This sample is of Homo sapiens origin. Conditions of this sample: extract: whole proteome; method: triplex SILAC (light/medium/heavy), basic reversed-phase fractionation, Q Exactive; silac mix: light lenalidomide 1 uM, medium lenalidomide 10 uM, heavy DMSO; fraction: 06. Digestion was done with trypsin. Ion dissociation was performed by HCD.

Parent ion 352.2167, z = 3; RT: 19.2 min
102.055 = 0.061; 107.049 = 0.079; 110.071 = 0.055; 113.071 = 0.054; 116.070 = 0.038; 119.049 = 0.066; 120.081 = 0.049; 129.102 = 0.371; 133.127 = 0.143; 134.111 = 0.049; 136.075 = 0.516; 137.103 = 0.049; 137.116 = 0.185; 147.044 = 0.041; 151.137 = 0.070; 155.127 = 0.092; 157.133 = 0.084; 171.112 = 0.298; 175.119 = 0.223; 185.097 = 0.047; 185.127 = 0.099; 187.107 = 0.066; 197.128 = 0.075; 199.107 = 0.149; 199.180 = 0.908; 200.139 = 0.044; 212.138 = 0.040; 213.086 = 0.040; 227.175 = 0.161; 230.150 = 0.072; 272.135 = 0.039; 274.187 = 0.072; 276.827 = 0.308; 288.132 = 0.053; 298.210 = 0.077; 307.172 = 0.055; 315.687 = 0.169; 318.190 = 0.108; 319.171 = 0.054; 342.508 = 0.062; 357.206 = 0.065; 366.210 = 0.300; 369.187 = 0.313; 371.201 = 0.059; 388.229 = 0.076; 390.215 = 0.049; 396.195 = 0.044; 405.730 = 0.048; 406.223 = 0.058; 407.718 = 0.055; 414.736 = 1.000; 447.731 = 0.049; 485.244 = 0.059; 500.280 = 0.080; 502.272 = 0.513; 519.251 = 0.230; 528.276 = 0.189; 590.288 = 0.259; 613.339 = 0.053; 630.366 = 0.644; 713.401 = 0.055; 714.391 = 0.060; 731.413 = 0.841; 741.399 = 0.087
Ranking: {"LLPTKNNVR": 0.99}
PTMs: none; Precursor mass error: -1.1 ppm; Matched intensity: 60%; Order taken from the database: none
Annotated peaks:
102.055 = 0.061 [?]; 107.049 = 0.079 [?]; 110.071 = 0.055 [?]; 113.071 = 0.054 [?]; 116.070 = 0.038 [?]; 119.049 = 0.066 [?]; 120.081 = 0.049 [?]; 129.102 = 0.371 [?]; 133.127 = 0.143 [?]; 134.111 = 0.049 [?]; 136.075 = 0.516 [?]; 137.103 = 0.049 [?]; 137.116 = 0.185 [?]; 147.044 = 0.041 [?]; 151.137 = 0.070 [?]; 155.127 = 0.092 [?]; 157.133 = 0.084 [?]; 171.112 = 0.298 [internal PT-28]; 175.119 = 0.223 [y1]; 185.097 = 0.047 [?]; 185.127 = 0.099 [?]; 187.107 = 0.066 [?]; 197.128 = 0.075 [?]; 199.107 = 0.149 [internal PT]; 199.180 = 0.908 [a2]; 200.139 = 0.044 [?]; 212.138 = 0.040 [internal TK-18]; 213.086 = 0.040 [?]; 227.175 = 0.161 [b2]; 230.150 = 0.072 [internal TK]; 272.135 = 0.039 [?]; 274.187 = 0.072 [y2]; 276.827 = 0.308 [y7^3]; 288.132 = 0.053 [?]; 298.210 = 0.077 [?]; 307.172 = 0.055 [y5-17^2]; 315.687 = 0.169 [y5^2]; 318.190 = 0.108 [?]; 319.171 = 0.054 [?]; 342.508 = 0.062 [?]; 357.206 = 0.065 [y6-18^2]; 366.210 = 0.300 [y6^2]; 369.187 = 0.313 [?]; 371.201 = 0.059 [y3-17]; 388.229 = 0.076 [y3]; 390.215 = 0.049 [?]; 396.195 = 0.044 [?]; 405.730 = 0.048 [y7-18^2]; 406.223 = 0.058 [y7-17^2]; 407.718 = 0.055 [?]; 414.736 = 1.000 [y7^2]; 447.731 = 0.049 [?]; 485.244 = 0.059 [y4-17]; 500.280 = 0.080 [?]; 502.272 = 0.513 [y4]; 519.251 = 0.230 [?]; 528.276 = 0.189 [?]; 590.288 = 0.259 [?]; 613.339 = 0.053 [y5-17]; 630.366 = 0.644 [y5]; 713.401 = 0.055 [y6-18]; 714.391 = 0.060 [y6-17]; 731.413 = 0.841 [y6]; 741.399 = 0.087 [?]